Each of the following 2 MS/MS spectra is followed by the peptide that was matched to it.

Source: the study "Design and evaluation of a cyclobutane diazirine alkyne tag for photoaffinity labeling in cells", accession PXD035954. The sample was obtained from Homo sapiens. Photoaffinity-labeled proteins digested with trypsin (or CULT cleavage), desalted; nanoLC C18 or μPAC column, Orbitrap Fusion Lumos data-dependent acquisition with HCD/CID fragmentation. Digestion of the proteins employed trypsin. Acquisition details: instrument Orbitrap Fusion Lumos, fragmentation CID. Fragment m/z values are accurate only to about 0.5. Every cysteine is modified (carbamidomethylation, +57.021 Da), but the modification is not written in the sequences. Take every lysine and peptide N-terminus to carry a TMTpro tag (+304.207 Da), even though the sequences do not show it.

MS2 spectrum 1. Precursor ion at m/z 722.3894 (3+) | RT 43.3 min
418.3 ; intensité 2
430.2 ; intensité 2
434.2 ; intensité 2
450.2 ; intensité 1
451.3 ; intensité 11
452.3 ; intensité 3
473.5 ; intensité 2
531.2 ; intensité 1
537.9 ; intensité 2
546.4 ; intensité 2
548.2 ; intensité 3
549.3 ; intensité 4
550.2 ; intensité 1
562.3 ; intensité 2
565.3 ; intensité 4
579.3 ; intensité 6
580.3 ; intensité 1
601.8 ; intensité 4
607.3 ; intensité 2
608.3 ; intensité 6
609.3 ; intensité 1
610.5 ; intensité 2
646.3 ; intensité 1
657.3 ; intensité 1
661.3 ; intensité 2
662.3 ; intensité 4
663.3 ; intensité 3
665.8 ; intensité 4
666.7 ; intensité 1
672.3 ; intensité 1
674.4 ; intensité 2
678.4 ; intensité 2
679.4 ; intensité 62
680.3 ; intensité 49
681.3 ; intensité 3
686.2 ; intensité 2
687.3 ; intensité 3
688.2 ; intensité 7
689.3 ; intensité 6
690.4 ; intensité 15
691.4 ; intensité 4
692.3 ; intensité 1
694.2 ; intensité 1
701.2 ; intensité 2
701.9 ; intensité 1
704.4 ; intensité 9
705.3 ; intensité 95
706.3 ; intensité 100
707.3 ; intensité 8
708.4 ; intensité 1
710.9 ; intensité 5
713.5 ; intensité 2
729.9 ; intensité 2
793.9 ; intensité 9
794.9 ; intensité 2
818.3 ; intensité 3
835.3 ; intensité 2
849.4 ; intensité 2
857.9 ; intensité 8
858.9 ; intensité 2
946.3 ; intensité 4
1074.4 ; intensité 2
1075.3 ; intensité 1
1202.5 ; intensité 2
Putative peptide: EQQQQQQQQQQK, probability 0.99
Chemical formula: C77[13C]14H151N25[15N]4O31
Peak assignments: 451.3 y1, 579.3 y2, 546.4 y6 2+, 674.4 y8 2+, 818.3 b4, 946.3 b5, 1074.4 b6, 1202.5 b7, 793.9 b10 2+, 857.9 b11 2+, 662.3 a3, 690.4 b3 or y3-NH3, 452.3 y1 isotope, 580.3 y2 isotope, 1075.3 b6 isotope

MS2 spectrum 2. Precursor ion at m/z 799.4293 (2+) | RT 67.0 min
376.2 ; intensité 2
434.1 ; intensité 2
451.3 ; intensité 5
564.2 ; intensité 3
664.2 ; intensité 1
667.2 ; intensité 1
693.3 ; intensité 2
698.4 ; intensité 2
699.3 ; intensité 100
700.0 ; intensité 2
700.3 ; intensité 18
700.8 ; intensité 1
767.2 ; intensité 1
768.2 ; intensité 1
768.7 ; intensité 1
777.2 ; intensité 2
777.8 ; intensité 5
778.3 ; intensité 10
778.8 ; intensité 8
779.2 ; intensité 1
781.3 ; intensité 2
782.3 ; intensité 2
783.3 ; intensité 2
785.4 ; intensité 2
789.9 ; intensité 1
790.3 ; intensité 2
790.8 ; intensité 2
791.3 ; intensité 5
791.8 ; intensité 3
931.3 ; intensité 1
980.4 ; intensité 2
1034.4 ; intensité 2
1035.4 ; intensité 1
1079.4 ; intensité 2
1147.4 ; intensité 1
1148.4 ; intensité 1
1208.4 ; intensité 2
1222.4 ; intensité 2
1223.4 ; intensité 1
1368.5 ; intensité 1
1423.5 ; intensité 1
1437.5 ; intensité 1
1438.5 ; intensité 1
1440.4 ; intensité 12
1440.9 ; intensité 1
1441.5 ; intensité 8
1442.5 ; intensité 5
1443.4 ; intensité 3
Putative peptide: AQYEALVETNR, probability 0.90
Chemical formula: C63[13C]7H113N17[15N]2O23
Peak assignments: 1208.4 b8, 778.3 b4-H2O, 790.3 precursor-H2O 2+